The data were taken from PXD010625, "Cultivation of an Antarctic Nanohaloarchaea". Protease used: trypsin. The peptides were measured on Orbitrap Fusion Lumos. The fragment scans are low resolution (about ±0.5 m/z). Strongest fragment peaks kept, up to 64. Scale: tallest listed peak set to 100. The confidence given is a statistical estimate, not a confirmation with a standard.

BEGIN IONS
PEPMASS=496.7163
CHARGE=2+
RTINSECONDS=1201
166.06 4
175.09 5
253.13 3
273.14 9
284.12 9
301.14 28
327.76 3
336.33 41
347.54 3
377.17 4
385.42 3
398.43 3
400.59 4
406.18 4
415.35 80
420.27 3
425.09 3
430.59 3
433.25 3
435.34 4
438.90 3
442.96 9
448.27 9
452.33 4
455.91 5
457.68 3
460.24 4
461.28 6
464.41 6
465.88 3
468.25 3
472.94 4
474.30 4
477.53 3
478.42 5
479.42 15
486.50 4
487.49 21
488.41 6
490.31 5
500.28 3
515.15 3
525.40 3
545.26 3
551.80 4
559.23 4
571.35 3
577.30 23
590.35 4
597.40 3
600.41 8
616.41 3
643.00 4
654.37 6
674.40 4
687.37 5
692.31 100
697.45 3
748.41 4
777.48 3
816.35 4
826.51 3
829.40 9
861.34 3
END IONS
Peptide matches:
1. YHDEAAMR, 99%
Formula: C41H61N13O14S; Precursor mass error: -0.1 ppm; Explained intensity: 56%; Bond coverage: 7 of 7; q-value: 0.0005; Order taken from the database: none
Peak labels: 175.09 is y1 | 273.14 is a2 | 284.12 is b2-NH3 | 301.14 is b2 | 377.17 is y3 | 415.35 is y7 2+ | 448.27 is y4 | 487.49 is p-H2O 2+ | 545.26 is b4 | 577.30 is y5 | 674.40 is y6-H2O | 687.37 is b6 | 692.31 is y6 | 829.40 is y7